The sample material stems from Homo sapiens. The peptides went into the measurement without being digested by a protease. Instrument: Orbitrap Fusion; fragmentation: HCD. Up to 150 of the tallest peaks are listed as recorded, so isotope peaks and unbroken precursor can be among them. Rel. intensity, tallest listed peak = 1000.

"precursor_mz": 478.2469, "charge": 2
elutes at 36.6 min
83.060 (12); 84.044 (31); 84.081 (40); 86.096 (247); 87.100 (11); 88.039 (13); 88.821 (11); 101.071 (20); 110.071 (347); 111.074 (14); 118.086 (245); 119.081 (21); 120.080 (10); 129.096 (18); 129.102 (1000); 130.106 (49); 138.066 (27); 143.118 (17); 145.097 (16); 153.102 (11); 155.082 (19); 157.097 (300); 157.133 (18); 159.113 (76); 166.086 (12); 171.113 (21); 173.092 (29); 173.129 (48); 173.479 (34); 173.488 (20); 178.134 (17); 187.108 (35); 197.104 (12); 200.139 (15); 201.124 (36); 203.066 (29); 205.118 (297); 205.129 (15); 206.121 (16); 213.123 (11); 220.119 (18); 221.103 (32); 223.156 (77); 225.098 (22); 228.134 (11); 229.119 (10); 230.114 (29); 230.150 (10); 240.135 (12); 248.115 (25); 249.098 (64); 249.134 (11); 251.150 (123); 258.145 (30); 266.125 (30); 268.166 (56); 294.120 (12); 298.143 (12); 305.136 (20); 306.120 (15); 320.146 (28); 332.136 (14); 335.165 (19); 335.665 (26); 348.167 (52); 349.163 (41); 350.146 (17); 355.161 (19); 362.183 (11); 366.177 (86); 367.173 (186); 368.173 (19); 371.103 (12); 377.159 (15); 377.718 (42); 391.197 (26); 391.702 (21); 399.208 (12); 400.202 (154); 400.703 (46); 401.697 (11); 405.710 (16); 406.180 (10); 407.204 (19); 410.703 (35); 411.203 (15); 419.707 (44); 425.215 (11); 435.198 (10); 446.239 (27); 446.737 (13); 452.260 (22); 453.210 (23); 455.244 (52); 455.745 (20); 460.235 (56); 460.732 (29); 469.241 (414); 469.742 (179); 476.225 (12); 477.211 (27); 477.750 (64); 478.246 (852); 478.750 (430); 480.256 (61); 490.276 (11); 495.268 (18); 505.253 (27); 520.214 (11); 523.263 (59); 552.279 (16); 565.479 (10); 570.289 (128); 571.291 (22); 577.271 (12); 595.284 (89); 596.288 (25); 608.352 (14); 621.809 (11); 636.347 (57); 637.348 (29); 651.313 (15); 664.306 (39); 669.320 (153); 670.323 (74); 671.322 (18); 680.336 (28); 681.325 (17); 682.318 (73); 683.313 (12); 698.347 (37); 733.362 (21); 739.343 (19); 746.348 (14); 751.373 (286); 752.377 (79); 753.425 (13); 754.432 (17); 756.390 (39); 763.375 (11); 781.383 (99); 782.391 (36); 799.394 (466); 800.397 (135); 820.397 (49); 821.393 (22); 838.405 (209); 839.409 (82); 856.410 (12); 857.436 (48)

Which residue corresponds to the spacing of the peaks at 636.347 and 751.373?
Measured gap 115.026 versus residue mass 115.027: a match to aspartate (D).

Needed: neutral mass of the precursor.
With 1.00728 as the proton mass, (m/z − 1.00728) × 2 = 954.479 Da.

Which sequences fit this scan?
GVTQHLDSV (99%)

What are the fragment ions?
84.04: immonium Q-NH3; 86.10: immonium L/I; 87.10: immonium L/I M+1; 88.04: immonium D; 101.07: immonium Q; 110.07: immonium H; 111.07: immonium H M+1; 118.09: y1+; 129.10: a2+; 130.11: a2+ M+1; 157.10: b2+; 173.13: VT-CO internal; 187.11: y2-H2O+; 201.12: VT internal; 203.07: DS internal; 205.12: y2+; 206.12: y2+ M+1; 223.16: HL-CO internal; 229.12: LD internal; 230.11: TQ internal; 230.15: a3+; 240.14: b3-H2O+; 251.15: HL internal; 258.15: b3+; 266.13: QH internal; 320.15: y3+; 349.16: TQH-H2O internal; 366.18: HLD internal; 367.17: TQH internal; 368.17: TQH internal M+1; 391.20: y7-H2O++; 391.70: y7-H2O++ M+1; 400.20: y7++; 400.70: y7++ M+1; 410.70: b8-H2O++; 411.20: b8-H2O++ M+1; 419.71: b8++; 453.21: HLDS internal; 469.24: parent-H2O++; 469.74: parent-H2O++ M+1; 478.25: parent++; 478.75: parent++ M+1; 480.26: TQHL internal; 495.27: a5+; 505.25: b5-H2O+; 523.26: b5+; 552.28: y5-H2O+; 570.29: y5+; 571.29: y5+ M+1; 608.35: a6+; 636.35: b6+; 637.35: b6+ M+1; 680.34: y6-H2O+; 681.33: y6-NH3+; 698.35: y6+; 733.36: b7-H2O+; 751.37: b7+; 752.38: b7+ M+1; 781.38: y7-H2O+; 782.39: y7-H2O+ M+1; 799.39: y7+; 800.40: y7+ M+1; 820.40: b8-H2O+; 821.39: b8-H2O+ M+1; 838.41: b8+; 839.41: b8+ M+1

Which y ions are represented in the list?
y1, y2, y3, y5, y6 and y7.

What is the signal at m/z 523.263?
Peak m/z 523.263 -> b5+: the first 5 residues (GVTQH), charge 1+.

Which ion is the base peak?
The peak at m/z 129.102 comes from a2+, that is, the first 2 residues (GV), charge 1+, minus CO.

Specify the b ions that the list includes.
b2, b3, b5, b6, b7 and b8.